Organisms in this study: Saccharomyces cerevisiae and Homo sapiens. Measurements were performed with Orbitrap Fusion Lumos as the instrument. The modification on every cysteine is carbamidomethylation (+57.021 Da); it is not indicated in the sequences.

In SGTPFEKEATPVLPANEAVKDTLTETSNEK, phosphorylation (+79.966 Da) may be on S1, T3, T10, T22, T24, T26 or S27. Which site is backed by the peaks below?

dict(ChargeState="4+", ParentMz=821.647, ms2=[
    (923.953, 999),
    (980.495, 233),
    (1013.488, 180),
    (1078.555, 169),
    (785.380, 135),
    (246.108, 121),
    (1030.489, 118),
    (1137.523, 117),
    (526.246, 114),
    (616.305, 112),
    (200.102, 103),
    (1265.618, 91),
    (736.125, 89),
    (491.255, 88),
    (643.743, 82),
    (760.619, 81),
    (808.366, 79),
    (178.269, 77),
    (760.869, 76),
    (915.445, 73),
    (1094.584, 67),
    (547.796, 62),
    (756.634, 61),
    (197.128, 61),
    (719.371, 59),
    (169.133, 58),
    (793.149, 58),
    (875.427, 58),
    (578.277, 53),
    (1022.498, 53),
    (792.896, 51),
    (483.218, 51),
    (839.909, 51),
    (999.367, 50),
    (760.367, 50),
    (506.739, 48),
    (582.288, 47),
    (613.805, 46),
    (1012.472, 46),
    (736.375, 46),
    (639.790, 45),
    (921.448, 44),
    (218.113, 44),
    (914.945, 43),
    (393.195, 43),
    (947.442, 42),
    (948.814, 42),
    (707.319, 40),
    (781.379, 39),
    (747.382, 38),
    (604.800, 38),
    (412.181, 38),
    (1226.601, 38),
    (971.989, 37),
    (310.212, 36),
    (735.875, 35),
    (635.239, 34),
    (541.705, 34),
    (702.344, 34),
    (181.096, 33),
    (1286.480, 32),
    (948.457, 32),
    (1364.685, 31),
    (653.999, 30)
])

b3+ at 246.108, b9+ at 947.442 and y27+++ at 1013.488 will fit T10 but will not fit T3. T10 fits b3+ at 246.108, b9+ at 947.442 and y27+++ at 1013.488; the alternative, S1, fails to. Fits T10, not T22: y17++ at 923.953, y18++ at 980.495 and y20++ at 1078.555. The residue carrying it is T10: SGTPFEKEAT[Phospho]PVLPANEAVKDTLTETSNEK.

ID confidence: near certain, 99%
Ions assigned:
578.277 y5+
707.319 y6+
808.366 y7+
921.448 y8+
1022.498 y9+
1137.523 y10+
1265.618 y11+
1364.685 y12+
839.909 y15++
875.427 y16++
923.953 y17++
616.305 y17+++
980.495 y18++
653.999 y18+++
1078.555 y20++
719.371 y20+++
1013.488 y27+++
760.367 y27++++
246.108 b3+
947.442 b9+
914.945 y17-H2O++
915.445 y17-NH3++
971.989 y18-NH3++
1030.489 b10-H3PO4+
1226.601 b12-H3PO4+
613.805 b12-H3PO4++
218.113 a3+
169.133 internal PV-CO
197.128 internal PV
310.212 internal PVL
412.181 internal PANE
483.218 internal PANEA
582.288 internal PANEAV
702.344 internal PFEKEA
760.619 y27++++ isotope
760.869 y27++++ 2nd isotope
948.457 b9+ isotope